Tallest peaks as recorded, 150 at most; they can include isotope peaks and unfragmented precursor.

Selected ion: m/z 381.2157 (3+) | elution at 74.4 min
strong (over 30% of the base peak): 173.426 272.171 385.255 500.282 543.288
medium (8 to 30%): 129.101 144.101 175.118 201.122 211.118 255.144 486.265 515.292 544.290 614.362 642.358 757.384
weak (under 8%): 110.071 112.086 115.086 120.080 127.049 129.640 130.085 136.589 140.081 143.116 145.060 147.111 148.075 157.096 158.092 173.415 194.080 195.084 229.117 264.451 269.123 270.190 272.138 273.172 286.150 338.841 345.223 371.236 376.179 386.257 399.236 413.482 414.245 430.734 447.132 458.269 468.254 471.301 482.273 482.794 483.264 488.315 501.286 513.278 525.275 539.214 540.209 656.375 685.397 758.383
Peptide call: SLIDGRDIPR, 95%
Formula: C48H84N16O16
Calculated monoisotopic mass: 1140.6251 Da
Backbone bonds with an ion: 6 of 9
Neutral mass: 1140.625 Da
Peaks accounted for: 175.118 is y1, 272.171 is y2, 136.589 is y2²⁺, 385.255 is y3, 500.282 is y4, 656.375 is y5, 201.122 is b2, 642.358 is b6, 757.384 is b7, 158.092 is y1-NH3, 255.144 is y2-NH3, 482.273 is y4-H2O, 614.362 is a6, 229.117 is int. ID, 112.086 is imm(R-NH3), 273.172 is y2+i, 386.257 is y3+i, 501.286 is y4+i, 758.383 is b7+i

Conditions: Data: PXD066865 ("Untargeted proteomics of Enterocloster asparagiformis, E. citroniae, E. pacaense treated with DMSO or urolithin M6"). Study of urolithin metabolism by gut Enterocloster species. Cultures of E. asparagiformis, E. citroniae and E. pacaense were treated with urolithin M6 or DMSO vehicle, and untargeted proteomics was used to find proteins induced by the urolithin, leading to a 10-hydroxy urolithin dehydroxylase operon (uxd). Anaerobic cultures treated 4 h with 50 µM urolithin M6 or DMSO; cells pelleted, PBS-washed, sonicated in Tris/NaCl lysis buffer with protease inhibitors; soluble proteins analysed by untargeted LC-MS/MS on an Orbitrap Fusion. Recorded for this sample: material: cell lysate; treatment: vehicle (DMSO); time: 4 h. Enzyme used for proteolysis: trypsin. Note that the instrument was Orbitrap Fusion.